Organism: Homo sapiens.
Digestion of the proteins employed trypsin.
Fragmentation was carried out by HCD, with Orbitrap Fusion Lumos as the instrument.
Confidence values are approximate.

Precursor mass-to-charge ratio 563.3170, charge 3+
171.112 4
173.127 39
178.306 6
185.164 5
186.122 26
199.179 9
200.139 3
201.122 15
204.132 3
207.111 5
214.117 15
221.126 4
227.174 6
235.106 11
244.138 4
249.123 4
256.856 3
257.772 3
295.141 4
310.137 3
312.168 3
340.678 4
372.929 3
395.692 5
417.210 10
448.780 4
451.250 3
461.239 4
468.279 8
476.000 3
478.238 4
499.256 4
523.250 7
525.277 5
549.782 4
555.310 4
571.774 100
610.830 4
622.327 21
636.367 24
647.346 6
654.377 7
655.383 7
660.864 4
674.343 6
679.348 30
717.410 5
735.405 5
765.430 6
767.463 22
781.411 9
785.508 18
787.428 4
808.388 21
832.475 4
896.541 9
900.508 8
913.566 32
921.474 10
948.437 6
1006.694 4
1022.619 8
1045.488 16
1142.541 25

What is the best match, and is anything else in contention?
[Carbamidomethyl]-TPLVSVLLEGPPHSGK
Confidence: very likely, 90%

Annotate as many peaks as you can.
186.122 = y2-H2O, 204.132 = y2, 395.692 = y8-H2O++, 461.239 = y9++, 468.279 = b4, 525.277 = y5, 555.310 = b5, 610.830 = y12++, 622.327 = y6, 636.367 = b6-H2O, 654.377 = b6, 679.348 = y7, 765.430 = y15++, 767.463 = b7, 808.388 = y8, 921.474 = y9